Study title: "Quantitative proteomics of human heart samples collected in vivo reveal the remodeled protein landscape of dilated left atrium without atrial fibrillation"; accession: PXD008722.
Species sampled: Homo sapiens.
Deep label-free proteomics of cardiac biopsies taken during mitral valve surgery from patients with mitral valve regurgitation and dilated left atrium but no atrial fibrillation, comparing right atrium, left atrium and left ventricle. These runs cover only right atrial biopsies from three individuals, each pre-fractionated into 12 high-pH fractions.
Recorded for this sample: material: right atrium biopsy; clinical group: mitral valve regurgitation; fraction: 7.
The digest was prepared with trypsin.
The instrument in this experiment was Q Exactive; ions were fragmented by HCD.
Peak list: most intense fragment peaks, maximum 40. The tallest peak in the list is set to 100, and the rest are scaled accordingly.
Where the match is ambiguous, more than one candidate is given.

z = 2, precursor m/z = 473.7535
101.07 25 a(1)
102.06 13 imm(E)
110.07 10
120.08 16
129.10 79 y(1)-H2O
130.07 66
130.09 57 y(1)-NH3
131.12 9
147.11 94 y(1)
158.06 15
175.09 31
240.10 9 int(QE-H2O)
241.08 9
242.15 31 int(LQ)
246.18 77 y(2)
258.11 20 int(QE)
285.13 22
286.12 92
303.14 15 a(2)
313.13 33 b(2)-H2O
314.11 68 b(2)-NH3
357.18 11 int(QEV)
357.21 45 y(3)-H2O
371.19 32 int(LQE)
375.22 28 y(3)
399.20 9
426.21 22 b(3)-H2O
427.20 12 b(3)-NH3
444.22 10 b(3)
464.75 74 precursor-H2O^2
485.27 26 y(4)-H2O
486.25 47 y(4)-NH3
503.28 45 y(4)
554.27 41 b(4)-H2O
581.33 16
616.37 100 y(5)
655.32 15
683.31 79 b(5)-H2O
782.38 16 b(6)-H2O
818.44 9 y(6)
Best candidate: QW(+15.99)LQEVK [fairly high, 90%]
Intensity explained: 78%
Protein match: Aspartate aminotransferase, mitochondrial (GOT2, P00505)
Position in protein: 339-345
Organism: Homo sapiens
Neutral mass: 945.492 Da
Order not fixed by the main ion series: none